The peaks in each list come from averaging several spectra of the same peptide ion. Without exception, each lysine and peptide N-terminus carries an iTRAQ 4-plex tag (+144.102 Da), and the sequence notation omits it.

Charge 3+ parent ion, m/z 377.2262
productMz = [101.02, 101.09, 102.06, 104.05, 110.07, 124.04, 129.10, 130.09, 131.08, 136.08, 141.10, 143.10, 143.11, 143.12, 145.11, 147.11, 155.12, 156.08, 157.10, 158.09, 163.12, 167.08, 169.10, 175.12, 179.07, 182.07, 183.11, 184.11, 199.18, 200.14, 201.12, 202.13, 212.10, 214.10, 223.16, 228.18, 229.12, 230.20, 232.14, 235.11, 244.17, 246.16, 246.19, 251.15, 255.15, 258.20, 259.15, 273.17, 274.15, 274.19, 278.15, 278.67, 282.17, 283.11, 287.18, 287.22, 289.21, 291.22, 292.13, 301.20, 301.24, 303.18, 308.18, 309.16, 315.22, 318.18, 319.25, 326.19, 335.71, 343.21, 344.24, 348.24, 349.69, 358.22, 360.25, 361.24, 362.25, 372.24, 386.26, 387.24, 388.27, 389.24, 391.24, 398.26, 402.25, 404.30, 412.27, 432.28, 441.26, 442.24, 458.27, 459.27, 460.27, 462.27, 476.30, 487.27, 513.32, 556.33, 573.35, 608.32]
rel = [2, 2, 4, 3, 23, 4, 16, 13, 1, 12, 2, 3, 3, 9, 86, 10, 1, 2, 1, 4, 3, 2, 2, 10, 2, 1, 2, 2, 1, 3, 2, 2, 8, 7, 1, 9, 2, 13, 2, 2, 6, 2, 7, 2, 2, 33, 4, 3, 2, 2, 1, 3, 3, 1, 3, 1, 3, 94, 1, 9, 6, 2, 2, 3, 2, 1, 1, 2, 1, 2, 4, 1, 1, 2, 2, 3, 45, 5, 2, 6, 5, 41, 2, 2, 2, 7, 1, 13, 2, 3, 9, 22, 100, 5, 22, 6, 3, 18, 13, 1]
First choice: IMAPPNAK, 0.99
Mods: only the fixed ones
Chemical formula: C45[13C]6H88N12[15N]2O12S
Monoisotopic mass: 1128.6569 Da
Matched intensity: 64%
Cleavages seen: 7 of 7
Species: Plasmodium falciparum
Order not shown by the fragments: none
Peak labels:
- 291.22: y1 +K
- 362.25: y2 +A
- 476.30: y3 +N
- 573.35: y4 +P
- 287.18: y4 2+
- 335.71: y5 2+ +P
- 258.20: b1 +I
- 389.24: b2 +M
- 460.27: b3 +A
- 274.19: y1-NH3
- 344.24: y2-H2O
- 459.27: y3-NH3
- 556.33: y4-NH3
- 278.67: y4-NH3 2+
- 230.20: a1
- 361.24: a2
- 432.28: a3
- 141.10: internal-AP-CO
- 169.10: internal-AP
- 184.11: internal-PN-CO
- 212.10: internal-PN
- 309.16: internal-PPN
- 104.05: immonium M
- 145.11: tag ion

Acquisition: Organism: Plasmodium falciparum. Fragmented by HCD.